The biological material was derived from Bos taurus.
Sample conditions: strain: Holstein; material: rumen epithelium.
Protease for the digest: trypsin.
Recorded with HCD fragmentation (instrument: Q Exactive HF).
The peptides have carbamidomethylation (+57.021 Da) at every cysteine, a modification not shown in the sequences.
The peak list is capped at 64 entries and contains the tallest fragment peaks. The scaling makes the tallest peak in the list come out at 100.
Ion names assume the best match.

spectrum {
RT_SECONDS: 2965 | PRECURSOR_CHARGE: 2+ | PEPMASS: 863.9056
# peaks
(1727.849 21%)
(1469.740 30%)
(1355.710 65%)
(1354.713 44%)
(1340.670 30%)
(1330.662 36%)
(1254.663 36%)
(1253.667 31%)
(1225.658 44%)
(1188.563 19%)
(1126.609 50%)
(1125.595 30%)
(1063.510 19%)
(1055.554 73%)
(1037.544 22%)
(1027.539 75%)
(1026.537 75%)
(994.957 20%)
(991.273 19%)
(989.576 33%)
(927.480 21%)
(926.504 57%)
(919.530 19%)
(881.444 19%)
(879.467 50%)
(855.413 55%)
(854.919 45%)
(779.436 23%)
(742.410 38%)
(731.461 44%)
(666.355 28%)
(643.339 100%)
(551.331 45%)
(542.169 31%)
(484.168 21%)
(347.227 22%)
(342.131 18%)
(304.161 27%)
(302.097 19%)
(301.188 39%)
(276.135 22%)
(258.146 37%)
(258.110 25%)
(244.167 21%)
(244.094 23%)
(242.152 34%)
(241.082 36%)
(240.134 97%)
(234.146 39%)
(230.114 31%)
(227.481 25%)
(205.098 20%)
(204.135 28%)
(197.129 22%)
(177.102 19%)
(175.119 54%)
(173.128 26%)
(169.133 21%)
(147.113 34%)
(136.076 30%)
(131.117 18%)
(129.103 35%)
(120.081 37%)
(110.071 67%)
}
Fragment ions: 147.113 y1, 244.167 y2, 301.188 y3, 551.331 y5, 666.355 y6, 779.436 y7, 926.504 y8, 1055.554 y9, 1225.658 y11, 1340.670 y12, 1469.740 y13, 258.110 b2, 129.103 y1-H2O, 1037.544 y9-H2O, 241.082 b2-NH3, 484.168 b4-H2O, 542.169 b5-NH3, 230.114 a2, 854.919 p-H2O^2, 855.413 p-NH3^2, 302.097 int(EDG), 110.071 imm H, 120.081 imm F
Putative peptide: QEEDGLEFLDHLGPK
Probability: 0.90
Monoisotopic mass: 1725.8210 Da
Matched intensity: 37%
Source protein: Desmocollin-2 (DSC2, P33545)
Residues: 838-852
Residues whose order the peaks leave open: Q1-E2, G5-L6, H11-L12